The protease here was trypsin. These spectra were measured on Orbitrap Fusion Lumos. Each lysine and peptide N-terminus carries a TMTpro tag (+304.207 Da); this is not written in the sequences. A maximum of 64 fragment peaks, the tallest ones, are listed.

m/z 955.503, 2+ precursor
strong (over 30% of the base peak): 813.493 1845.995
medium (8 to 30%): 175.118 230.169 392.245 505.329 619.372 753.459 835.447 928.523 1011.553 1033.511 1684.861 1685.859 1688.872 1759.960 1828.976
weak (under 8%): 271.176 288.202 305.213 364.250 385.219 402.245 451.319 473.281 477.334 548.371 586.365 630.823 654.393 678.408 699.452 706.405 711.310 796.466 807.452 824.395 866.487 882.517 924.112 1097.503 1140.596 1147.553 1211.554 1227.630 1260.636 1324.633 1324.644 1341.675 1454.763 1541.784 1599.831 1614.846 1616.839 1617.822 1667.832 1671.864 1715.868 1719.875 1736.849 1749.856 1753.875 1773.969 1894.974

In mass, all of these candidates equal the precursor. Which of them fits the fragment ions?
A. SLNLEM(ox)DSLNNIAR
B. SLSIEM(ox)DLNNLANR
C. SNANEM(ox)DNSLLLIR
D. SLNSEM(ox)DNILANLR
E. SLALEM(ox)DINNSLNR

The answer is D. How many b and y ions match? 5 for A, 4 for B, 3 for C, 16 for D and 4 for E.

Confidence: 99%
Interpreted peaks:
175.12 → y1
288.20 → y2
402.25 → y3
473.28 → y4
586.37 → y5
699.45 → y6
813.49 → y7
928.52 → y8
392.25 → b1
505.33 → b2
619.37 → b3
706.41 → b4
835.45 → b5
1097.50 → b7
1211.55 → b8
1324.63 → b9
271.18 → y2-NH3
385.22 → y3-NH3
796.47 → y7-NH3
1011.55 → y9-CH4SO
1140.60 → y10-CH4SO
1227.63 → y11-CH4SO
1341.68 → y12-CH4SO
1454.76 → y13-CH4SO
1033.51 → b7-CH4SO
1147.55 → b8-CH4SO
1260.64 → b9-CH4SO
364.25 → a1
477.33 → a2
678.41 → a4
807.45 → a5
305.21 → whole tag